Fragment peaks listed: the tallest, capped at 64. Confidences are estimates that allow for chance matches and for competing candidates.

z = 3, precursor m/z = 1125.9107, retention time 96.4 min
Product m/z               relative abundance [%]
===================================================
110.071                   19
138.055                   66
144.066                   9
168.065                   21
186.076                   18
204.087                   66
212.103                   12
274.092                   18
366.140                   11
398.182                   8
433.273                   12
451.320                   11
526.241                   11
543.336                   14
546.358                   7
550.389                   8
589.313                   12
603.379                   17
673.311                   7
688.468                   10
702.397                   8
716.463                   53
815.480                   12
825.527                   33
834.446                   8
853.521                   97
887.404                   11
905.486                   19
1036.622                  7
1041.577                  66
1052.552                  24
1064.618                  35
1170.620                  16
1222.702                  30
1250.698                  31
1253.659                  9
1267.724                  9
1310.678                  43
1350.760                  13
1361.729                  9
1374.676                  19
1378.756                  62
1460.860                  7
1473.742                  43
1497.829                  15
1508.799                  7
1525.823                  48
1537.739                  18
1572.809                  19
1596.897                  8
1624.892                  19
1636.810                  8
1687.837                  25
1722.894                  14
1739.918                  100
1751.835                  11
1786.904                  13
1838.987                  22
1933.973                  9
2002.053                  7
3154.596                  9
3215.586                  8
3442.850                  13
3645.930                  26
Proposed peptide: [TMTpro]-QLGLHPNWQFVDVYGM[Oxidation]EPELLSMVPR (confident, 99%)
PTMs: a TMTpro tag on the N-terminus and oxidation on M16 | Chemical formula: C148[13C]7H236N36[15N]2O42S2 | Calculated monoisotopic mass: 3374.7116 Da | Mass error: -0.4 ppm | Share of listed intensity explained: 73% | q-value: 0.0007 | Source protein: Ubiquitin carboxyl-terminal hydrolase isozyme L3 (Uchl3, Q91Y78) | Protein positions: 22-47 | Protein's organism: Rattus norvegicus | Observed mass: 3374.710 Da
Annotated peaks: 110.071 -> immonium H; 212.103 -> internal PN; 398.182 -> internal PNW; 433.273 -> b1; 526.241 -> internal PNWQ; 546.358 -> b2; 589.313 -> y5; 603.379 -> b3; 673.311 -> internal PNWQF; 688.468 -> a4; 702.397 -> y6; 716.463 -> b4; 815.480 -> y7; 825.527 -> a5; 853.521 -> b5; 1036.622 -> a7; 1041.577 -> y9; 1064.618 -> b7; 1170.620 -> y10; 1222.702 -> a8; 1250.698 -> b8; 1253.659 -> y11-CH4SO; 1310.678 -> y12-CH4SO; 1350.760 -> a9; 1361.729 -> b9-NH3; 1374.676 -> y12; 1378.756 -> b9; 1473.742 -> y13-CH4SO; 1497.829 -> a10; 1508.799 -> b10-NH3; 1525.823 -> b10; 1537.739 -> y13; 1572.809 -> y14-CH4SO; 1596.897 -> a11; 1624.892 -> b11; 1636.810 -> y14; 1687.837 -> y15-CH4SO; 1722.894 -> b12-NH3; 1739.918 -> b12; 1751.835 -> y15; 1786.904 -> y16-CH4SO; 1838.987 -> b13; 1933.973 -> y17-CH4SO; 2002.053 -> b14

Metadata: Sample species: Rattus norvegicus. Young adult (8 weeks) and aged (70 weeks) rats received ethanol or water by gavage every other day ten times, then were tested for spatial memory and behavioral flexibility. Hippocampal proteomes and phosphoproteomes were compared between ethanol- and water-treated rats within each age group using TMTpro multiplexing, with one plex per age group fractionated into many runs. Cleavage enzyme: trypsin. Instrument: Q Exactive HF.